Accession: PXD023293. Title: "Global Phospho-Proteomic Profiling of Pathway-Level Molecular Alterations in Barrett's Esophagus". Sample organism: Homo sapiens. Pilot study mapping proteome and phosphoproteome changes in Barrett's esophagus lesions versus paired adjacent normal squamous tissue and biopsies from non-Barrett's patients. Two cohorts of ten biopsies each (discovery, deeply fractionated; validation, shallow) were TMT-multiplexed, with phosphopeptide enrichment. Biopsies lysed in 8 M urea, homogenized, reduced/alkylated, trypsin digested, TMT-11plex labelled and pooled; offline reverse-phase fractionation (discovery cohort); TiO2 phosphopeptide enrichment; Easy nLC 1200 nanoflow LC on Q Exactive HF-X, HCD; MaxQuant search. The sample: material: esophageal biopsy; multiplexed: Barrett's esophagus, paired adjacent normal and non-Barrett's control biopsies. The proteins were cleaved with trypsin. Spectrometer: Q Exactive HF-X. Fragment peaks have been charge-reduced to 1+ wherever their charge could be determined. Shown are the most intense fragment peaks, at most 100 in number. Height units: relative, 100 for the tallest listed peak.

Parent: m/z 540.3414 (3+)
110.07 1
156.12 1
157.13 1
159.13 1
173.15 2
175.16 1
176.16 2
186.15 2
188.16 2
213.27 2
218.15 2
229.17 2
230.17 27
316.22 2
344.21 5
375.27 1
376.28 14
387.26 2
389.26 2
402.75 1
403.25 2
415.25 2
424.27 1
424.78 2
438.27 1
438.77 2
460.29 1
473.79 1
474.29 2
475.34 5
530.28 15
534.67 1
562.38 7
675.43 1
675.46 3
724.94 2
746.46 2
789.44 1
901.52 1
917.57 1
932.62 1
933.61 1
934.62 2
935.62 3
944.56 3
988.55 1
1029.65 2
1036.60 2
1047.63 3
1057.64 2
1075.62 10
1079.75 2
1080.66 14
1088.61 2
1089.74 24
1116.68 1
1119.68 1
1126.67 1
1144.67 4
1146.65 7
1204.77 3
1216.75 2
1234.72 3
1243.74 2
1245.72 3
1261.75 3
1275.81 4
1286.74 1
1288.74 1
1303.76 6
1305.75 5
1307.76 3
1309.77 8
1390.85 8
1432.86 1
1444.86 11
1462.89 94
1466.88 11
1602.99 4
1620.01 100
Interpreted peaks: y1 +K(tmt) = 376.28; y2 +V = 475.34; y3 +S = 562.38; y4 +L = 675.46; y6 +GK(tmt) = 1089.74; y7 +D = 1204.77; y8 +A = 1275.81; b1 +(tmt)-N = 344.21; b2 +A = 415.25; b3 +D = 530.28; b5 +GK(tmt) = 944.56; b6 +L = 1057.64; b7 +S = 1144.67; b8 +V = 1243.74; b7-H2O = 1126.67; a1 = 316.22; a2 = 387.26; a6 = 1029.65; a7 = 1116.68; whole tag = 230.17
Likeliest peptide: (tmt)-NADGK(tmt)LSVK(tmt)
Posterior probability: 99%
Other candidates: -
Mods: a TMT 6/10/11-plex tag on the N-terminus, a TMT 6/10/11-plex tag on K5 and a TMT 6/10/11-plex tag on K9
Mass error: +0.1 ppm
Matched intensity: 26%
Protein's organism: Homo sapiens
Neutral mass: 1618.002 Da
Order taken from the database: G4-K5